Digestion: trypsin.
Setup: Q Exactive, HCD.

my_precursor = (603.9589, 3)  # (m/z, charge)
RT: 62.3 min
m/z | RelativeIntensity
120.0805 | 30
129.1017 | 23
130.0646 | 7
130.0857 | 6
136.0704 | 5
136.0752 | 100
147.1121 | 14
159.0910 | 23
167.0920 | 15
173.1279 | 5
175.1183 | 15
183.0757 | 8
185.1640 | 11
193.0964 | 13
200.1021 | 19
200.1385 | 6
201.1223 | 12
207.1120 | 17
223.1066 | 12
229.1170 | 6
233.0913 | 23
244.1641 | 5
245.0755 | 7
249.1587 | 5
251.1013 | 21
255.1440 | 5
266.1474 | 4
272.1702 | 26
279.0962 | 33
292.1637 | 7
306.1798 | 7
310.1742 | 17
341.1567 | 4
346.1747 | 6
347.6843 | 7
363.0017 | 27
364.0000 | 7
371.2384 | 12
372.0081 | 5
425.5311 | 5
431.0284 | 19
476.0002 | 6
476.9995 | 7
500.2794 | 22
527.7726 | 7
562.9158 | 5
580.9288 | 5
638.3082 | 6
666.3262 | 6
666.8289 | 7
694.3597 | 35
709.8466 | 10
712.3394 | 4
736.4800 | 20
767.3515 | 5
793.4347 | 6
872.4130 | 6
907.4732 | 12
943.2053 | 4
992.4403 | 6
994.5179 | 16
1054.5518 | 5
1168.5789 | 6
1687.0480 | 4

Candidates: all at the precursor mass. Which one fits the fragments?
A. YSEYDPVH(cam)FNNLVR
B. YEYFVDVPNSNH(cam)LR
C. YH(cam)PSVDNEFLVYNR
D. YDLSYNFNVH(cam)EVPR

YDLSYNFNVH(cam)EVPR, listed as D. How many b and y ions match? 2 for A, 1 for B, 3 for C and 13 for D.

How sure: probable, 90%
Peaks accounted for:
120.0805,immonium F
136.0752,immonium Y
173.1279,int(LS-CO)
175.1183,y1
201.1223,int(LS)
229.1170,int(DL)
251.1013,a2
255.1440,y2-NH3
272.1702,y2
279.0962,b2
347.6843,y5 2+
371.2384,y3
500.2794,y4
527.7726,y8 2+
666.3262,y10 2+
666.8289,y10 2+ isotope
694.3597,y5
709.8466,y11 2+
793.4347,y6
907.4732,y7
1168.5789,y9